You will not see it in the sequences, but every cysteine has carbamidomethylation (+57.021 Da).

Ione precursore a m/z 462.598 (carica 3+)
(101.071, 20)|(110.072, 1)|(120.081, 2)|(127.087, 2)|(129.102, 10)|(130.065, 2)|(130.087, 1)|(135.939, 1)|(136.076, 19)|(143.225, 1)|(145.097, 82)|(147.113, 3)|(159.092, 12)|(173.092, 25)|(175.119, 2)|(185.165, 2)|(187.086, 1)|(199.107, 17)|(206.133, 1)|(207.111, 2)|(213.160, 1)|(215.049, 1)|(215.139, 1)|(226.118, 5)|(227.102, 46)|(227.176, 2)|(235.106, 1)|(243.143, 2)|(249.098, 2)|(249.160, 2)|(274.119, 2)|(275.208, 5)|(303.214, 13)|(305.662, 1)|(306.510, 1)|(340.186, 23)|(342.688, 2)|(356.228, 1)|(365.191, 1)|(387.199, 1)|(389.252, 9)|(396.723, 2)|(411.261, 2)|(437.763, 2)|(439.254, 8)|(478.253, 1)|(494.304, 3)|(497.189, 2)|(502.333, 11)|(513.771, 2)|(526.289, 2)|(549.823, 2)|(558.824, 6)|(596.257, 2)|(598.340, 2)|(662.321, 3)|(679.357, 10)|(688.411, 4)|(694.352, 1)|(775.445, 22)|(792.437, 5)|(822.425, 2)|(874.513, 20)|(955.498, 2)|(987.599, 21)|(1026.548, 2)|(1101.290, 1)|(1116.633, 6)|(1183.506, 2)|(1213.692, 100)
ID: TAPEIVSWLNKK, 99%
Modifications: none; Theoretical neutral mass: 1384.7715 Da; Residues the ladder does not order: T1-A2
Interpreted peaks: 129.10: y1-H2O; 130.09: y1-NH3; 145.10: a2; 147.11: y1; 159.09: imm(W); 173.09: b2; 185.17: IV-CO internal; 199.11: PE-CO internal; 213.16: IV internal; 227.10: PE internal; 243.14: NK internal; 274.12: SW internal; 275.21: y2; 340.19: PEI internal; 356.23: LNK internal; 389.25: y3; 437.76: y7 2+; 439.25: PEIV internal; 494.30: y8 2+; 502.33: y4; 526.29: PEIVS internal; 549.82: y9-H2O 2+; 558.82: y9 2+; 598.34: y10-H2O 2+; 688.41: y5; 775.45: y6; 874.51: y7; 987.60: y8; 1116.63: y9; 1213.69: y10

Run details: Organism of origin: Nematostella vectensis. Protein cleavage by trypsin. Instrument: Q Exactive. Note that fragments of known charge are reported as if singly charged.